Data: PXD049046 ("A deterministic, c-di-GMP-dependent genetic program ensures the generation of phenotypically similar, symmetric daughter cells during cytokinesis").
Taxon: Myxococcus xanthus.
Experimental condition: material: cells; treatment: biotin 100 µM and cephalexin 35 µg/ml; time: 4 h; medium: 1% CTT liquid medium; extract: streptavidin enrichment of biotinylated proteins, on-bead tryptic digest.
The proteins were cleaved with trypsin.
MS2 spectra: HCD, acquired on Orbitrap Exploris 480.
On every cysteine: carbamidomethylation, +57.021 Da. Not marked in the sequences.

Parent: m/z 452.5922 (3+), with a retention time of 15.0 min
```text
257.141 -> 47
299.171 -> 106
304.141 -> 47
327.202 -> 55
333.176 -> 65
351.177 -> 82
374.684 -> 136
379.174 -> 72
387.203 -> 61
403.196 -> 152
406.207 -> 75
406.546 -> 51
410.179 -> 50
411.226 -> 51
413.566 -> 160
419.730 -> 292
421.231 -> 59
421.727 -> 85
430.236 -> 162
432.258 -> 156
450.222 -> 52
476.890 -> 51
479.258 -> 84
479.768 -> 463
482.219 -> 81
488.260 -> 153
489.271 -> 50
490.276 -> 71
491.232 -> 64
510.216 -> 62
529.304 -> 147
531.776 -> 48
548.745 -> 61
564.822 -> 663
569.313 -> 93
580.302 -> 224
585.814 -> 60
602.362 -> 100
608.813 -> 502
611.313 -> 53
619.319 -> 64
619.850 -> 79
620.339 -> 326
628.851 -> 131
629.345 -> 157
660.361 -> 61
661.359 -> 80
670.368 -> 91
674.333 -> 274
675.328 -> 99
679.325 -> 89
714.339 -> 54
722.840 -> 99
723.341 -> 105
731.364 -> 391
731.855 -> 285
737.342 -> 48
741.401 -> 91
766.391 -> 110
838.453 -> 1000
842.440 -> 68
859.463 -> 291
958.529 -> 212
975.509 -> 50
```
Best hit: VQAVVQELRGEK
Confidence: secure, 99%
Competing matches: none close
Molecular formula: C58H102N18O19; Monoisotopic mass: 1354.7569 Da; Precursor mass error: -1.5 ppm; Bond coverage: 7 of 11; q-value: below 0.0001; Order not shown by the fragments: Q6-E7, L8-R9, G10-K12
Annotated peaks: 299.171 (b3); 327.202 (int(VVQ)); 333.176 (y3); 421.231 (y7-H2O++); 430.236 (y7++); 479.768 (y8++); 529.304 (y9++); 564.822 (y10++); 602.362 (y5); 619.850 (y11-H2O++); 620.339 (y11-NH3++); 628.851 (y11++); 842.440 (y7-NH3); 859.463 (y7); 958.529 (y8)
Likely also present: MVINMGPSHPATHGTVR (4+), giving 432.258 (y4); 569.313 (y5); 741.401 (y7); 838.453 (y8); 975.509 (y9)